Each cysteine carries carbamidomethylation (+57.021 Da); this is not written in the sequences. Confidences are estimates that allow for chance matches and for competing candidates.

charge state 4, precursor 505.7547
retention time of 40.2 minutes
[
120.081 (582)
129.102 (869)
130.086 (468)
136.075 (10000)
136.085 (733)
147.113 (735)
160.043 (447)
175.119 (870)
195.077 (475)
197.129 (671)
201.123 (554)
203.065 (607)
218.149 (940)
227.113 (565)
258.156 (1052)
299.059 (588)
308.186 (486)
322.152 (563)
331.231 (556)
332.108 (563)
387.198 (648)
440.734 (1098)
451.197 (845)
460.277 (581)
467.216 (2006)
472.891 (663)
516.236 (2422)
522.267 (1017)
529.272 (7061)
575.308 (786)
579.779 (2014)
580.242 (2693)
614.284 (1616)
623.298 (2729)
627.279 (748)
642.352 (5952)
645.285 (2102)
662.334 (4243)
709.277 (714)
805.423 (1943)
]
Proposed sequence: KRHLEESYDSLSDELAK
Match probability: 99%
Mods: none; Molecular formula: C86H138N24O32; Calculated mass: 2018.9909 Da; Intensity explained: 46%; Protein match: Kinesin heavy chain isoform 5A (KIF5A, Q12840); Location: 654-670; Organism: Homo sapiens; Observed mass: 2018.990 Da; Residues the ladder does not order: K1-E6
Matched peaks:
- 129.102: y(1)-H2O
- 130.086: y(1)-NH3
- 136.075: imm Y
- 147.113: y(1)
- 201.123: y(2)-NH3
- 203.065: internal-DS
- 218.149: y(2)
- 331.231: y(3)
- 332.108: internal-SDE
- 440.734: b(7)²⁺
- 460.277: y(4)
- 522.267: b(8)²⁺
- 575.308: y(5)
- 579.779: b(9)²⁺
- 614.284: y(11)²⁺
- 623.298: b(10)²⁺
- 662.334: y(6)
Further peaks fit a co-eluting peptide: SRLGDLYEEEM[Oxidation]R, charge 3, m/z 505.24; its peaks: y(1) 175.119, y(2) 322.152, y(3) 451.197, b(5) 529.272, y(4) 580.242, b(6) 642.352, y(5) 709.277, b(7) 805.423

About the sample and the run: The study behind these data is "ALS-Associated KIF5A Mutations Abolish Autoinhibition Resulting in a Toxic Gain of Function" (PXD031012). This sample is of Homo sapiens origin. The study asks how ALS-linked KIF5A mutations causing exon 27 skipping alter the motor protein's function and interactions. V5-tagged wild-type KIF5A or the ALS mutant lacking exon 27 was expressed in a neuroblastoma cell line, immunoprecipitated, and its interacting proteins were identified by LC-MS/MS. The sample: strain: SK-N-AS; material: cell lysate; treatment: anti-V5 immunoprecipitation; time: 24 h after transfection; extract: V5 immunoprecipitate eluate; method: nanoLC C18, positive mode, DDA, Q Exactive. For digestion, trypsin was used.